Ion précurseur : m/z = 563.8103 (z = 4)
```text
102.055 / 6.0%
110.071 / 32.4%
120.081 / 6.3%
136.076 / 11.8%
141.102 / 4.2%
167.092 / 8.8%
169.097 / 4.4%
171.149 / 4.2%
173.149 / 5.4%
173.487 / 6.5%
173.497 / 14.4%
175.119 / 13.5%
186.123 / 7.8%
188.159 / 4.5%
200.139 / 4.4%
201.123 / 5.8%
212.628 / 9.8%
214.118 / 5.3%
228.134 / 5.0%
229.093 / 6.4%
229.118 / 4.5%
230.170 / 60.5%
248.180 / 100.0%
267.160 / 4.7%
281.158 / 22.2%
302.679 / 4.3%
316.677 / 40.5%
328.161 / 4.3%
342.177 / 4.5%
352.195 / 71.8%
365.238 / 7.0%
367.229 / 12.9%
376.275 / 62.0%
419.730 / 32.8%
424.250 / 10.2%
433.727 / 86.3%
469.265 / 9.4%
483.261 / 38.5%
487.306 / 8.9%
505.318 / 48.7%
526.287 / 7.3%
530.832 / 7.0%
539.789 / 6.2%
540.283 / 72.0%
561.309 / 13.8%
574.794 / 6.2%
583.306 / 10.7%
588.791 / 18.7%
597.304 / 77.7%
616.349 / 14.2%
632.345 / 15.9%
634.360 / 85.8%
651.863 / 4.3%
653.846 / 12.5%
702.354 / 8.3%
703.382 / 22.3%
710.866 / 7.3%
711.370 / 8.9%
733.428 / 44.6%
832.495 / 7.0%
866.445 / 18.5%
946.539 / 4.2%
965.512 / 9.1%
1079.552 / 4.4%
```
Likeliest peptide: (tmt)-HH(cam)AAYVNNLNVVEEK(tmt)
ID confidence: 0.50
Other candidates: (tmt)-H(cam)HAAYVNNLNVVEEK(tmt), probability 0.35
The site of the modification is ambiguous.
Peak annotations (top candidate): 102.055 = Imm-E, 110.071 = Imm-H, 136.076 = Imm-Y, 186.123 = internal-VN-CO, 200.139 = internal-NL-CO, 201.123 = internal-VE-CO, 214.118 = internal-VN, 228.134 = internal-NL, 229.093 = internal-NN, 229.118 = internal-VE, 230.170 = intact tag, 281.158 = b2++, 316.677 = b3++, 328.161 = internal-VNN, 342.177 = internal-NNL, 352.195 = b4++, 367.229 = b1+, 376.275 = y1+, 433.727 = b5++, 483.261 = b6++, 487.306 = y2-H2O+, 505.318 = y2+, 540.283 = b7++, 561.309 = b2+, 583.306 = b13+++, 588.791 = b8-NH3++, 597.304 = b8++, 616.349 = y3-H2O+, 632.345 = b3+, 634.360 = y3+, 653.846 = b9++, 702.354 = b10-NH3++, 703.382 = b4+, 710.866 = b10++, 711.370 = b10++ 13C, 733.428 = y4+, 832.495 = y5+, 866.445 = b5+, 946.539 = y6+, 965.512 = b6+, 1079.552 = b7+

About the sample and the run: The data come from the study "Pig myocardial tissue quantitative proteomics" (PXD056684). Sampled organism(s): Sus scrofa domesticus. Sample details: strain: Large White; material: myocardial tissue. The proteins were cleaved with trypsin. Fragment spectra were generated by HCD and measured on Orbitrap Fusion.